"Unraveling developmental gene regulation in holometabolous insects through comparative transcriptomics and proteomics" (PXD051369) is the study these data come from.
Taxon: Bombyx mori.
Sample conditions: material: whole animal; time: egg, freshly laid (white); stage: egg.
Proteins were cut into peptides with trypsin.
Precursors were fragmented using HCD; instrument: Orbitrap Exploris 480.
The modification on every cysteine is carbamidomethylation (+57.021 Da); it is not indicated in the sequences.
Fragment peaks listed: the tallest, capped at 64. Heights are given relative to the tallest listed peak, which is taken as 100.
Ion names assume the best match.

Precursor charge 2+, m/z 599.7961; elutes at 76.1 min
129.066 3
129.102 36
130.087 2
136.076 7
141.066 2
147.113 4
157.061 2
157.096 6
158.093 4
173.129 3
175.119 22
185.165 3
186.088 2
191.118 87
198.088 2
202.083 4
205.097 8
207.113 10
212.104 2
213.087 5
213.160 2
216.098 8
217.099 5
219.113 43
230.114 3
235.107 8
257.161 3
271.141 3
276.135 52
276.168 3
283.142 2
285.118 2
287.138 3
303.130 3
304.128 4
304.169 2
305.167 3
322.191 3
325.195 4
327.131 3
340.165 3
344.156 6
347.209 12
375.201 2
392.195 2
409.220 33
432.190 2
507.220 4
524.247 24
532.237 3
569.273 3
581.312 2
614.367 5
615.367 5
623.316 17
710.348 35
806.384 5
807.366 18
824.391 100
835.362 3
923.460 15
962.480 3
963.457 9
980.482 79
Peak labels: int GV-CO = 129.102; int GV = 157.096; y1-NH3 = 158.093; y1 = 175.119; a2 = 191.118; int NS = 202.083; int FG = 205.097; int SF-CO = 207.113; int SF-H2O = 217.099; b2 = 219.113; int SF = 235.107; int GVN = 271.141; b3 = 276.135; int FGV = 304.169; y2 = 322.191; a4 = 347.209; b4 = 375.201; y3-NH3 = 392.195; y3 = 409.220; y4-NH3 = 507.220; y4 = 524.247; y5 = 623.316; y6 = 710.348; y7-H2O = 806.384; y7-NH3 = 807.366; y7 = 824.391; y8 = 923.460; y9-H2O = 962.480; y9-NH3 = 963.457; y9 = 980.482
Candidates, best first:
#1 AFGVNSVDSFR | firm
Chemical formula: C53H79N15O17 | Calculated monoisotopic mass: 1197.5778 Da | Intensity explained: 85% | Backbone bonds with an ion: 9 of 10 | Precursor neutral mass: 1197.578 Da | Residues whose order the peaks leave open: A1-F2